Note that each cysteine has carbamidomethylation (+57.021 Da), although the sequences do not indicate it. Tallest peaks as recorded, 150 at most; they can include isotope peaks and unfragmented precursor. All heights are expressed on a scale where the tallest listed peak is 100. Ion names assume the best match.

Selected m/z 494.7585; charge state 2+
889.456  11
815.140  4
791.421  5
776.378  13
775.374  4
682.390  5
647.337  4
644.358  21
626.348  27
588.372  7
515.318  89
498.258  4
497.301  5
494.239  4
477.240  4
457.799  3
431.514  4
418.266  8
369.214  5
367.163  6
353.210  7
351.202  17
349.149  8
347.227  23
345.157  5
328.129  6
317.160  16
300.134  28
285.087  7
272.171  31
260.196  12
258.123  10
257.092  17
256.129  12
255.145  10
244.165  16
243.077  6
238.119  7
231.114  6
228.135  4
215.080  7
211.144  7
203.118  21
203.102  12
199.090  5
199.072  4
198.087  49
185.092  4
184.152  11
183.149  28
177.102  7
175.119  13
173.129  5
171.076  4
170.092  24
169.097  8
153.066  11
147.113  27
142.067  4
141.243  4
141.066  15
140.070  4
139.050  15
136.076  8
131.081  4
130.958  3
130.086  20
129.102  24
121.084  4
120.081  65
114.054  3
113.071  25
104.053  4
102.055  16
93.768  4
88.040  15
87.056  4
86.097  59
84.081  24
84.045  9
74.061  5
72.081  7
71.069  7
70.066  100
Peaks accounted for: 70.066 P immonium, 515.318 y(5), 120.081 F immonium, 86.097 L/I immonium, 198.087 b(2), 626.348 y(6)-H2O, 147.113 y(1), 113.071 a(1), 170.092 a(2), 84.081 K-NH3 immonium, 129.102 y(1)-H2O, 347.227 y(3), 644.358 y(6), 130.086 y(1)-NH3, 102.055 E immonium, 317.160 a(3), 141.066 b(1), 256.129 internal PAS, 260.196 y(2), 84.045 E-H2O immonium, 418.266 y(4), 169.097 internal PA, 238.119 internal PAS-H2O, 71.069 P immonium isotope, 328.129 b(3)-NH3, 345.157 b(3), 791.421 y(7), 497.301 y(5)-H2O, 199.090 b(2) isotope, 369.214 internal PASL, 142.067 b(1) isotope, 87.056 N immonium, 121.084 F immonium isotope
Best hit: [+26.0157]-NGFEPASLK (85%) or anything else (15%)
Mods: an acetaldehyde adduct on the N-terminus; Calculated monoisotopic mass: 987.5025 Da; Precursor mass error: -0.1 ppm; Backbone bonds with an ion: 8 of 8; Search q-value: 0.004; Neutral mass: 987.502 Da; Residues whose order the peaks leave open: none

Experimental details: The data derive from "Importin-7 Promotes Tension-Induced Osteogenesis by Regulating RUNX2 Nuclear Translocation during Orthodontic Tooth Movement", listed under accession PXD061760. This sample is of Rattus norvegicus origin. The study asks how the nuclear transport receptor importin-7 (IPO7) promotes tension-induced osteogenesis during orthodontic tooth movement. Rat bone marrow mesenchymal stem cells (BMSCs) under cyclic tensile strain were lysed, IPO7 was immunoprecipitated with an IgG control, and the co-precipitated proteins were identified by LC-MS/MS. BMSCs after 24 h cyclic tensile strain lysed in IP buffer; immunoprecipitation with anti-IPO7 or IgG on Protein A/G magnetic beads; LC-MS/MS on Q Exactive with HCD fragmentation. Conditions of this sample: material: bone marrow mesenchymal stem cells (lysate); pull-down: IgG control; extract: immunoprecipitate. Enzymatic digestion was performed using trypsin. Instrument = Q Exactive. Charge deconvolution was applied to those fragments whose charge was readable.